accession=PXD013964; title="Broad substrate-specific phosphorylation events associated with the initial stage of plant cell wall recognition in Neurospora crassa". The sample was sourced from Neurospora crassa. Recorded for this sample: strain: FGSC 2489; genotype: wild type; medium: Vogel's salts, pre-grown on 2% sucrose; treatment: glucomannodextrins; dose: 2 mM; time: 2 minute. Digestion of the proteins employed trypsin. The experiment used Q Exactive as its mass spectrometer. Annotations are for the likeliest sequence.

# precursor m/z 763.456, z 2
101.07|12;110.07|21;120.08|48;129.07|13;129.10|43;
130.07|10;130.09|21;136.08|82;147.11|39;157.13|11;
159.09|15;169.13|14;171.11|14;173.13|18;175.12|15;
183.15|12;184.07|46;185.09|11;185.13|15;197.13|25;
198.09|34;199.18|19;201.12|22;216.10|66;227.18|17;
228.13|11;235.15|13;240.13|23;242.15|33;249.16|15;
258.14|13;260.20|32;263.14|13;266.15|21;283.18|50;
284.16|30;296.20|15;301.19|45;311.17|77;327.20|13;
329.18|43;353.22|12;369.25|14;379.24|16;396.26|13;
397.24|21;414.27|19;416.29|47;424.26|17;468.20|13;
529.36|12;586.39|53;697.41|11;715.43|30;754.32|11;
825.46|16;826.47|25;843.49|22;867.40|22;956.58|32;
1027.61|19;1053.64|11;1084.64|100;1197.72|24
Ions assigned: y1 +K at 147.11, y2 +L at 260.20, y4 +GV at 416.29, y6 +GL at 586.39, y7 +E at 715.43, y8 +Q at 843.49, y9 +L at 956.58, y10 +A at 1027.61, y11 +G at 1084.64, y12 +L at 1197.72, b2 +AG at 129.07, b3 +S at 216.10, b4 +L at 329.18, y1-H2O at 129.10, y1-NH3 at 130.09, y8-NH3 at 826.47, b3-H2O at 198.09, b4-H2O at 311.17, b5-H2O at 424.26, a2 at 101.07, a4 at 301.19, AL-CO internal at 157.13, LG internal at 171.11, SL-CO internal at 173.13, AL internal at 185.13, LL-CO internal at 199.18, SL internal at 201.12, LL internal at 227.18, GLG internal at 228.13, GSL-H2O internal at 240.13, LQ internal at 242.15, GSL internal at 258.14, GLGV internal at 327.20
Proposed sequence: AGSLLGALQEGLGVLK - high, 99%
Chemical formula: C68H120N18O21
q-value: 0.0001
Measured neutral mass: 1524.897 Da
Stretches of unproven order: A1-G2, G11-L12, G13-V14